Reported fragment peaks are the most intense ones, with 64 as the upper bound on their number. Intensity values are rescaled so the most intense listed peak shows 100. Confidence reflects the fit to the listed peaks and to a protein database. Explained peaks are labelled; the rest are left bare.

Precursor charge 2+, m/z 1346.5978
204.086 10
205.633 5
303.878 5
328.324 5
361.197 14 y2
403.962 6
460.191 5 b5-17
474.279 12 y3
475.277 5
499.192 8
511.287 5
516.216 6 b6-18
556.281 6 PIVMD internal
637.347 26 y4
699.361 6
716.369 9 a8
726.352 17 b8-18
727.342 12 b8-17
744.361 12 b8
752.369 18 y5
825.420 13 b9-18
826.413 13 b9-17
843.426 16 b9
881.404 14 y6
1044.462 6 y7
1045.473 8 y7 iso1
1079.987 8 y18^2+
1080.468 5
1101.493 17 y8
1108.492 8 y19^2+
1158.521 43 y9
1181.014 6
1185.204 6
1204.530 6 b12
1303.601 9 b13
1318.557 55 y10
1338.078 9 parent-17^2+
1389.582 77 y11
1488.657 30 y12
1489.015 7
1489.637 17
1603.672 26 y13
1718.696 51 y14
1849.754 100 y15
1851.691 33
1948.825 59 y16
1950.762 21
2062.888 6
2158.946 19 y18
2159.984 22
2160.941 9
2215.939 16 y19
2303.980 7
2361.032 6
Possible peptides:
1) FGQGSGPIVMDDVAC(+57.02)GGYEDYLWR (confidence 99%)
Calculated monoisotopic mass: 2691.1734 Da | Precursor mass error: +2.8 ppm | Backbone bonds with an ion: 17 of 23 | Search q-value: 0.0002 | Precursor neutral mass: 2691.181 Da

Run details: The sample: strain: C57BL/6J; material: feces; treatment: 20% casein protein diet. Enzymatic digestion was performed using trypsin. Instrument: Q Exactive HF (fragmentation by HCD).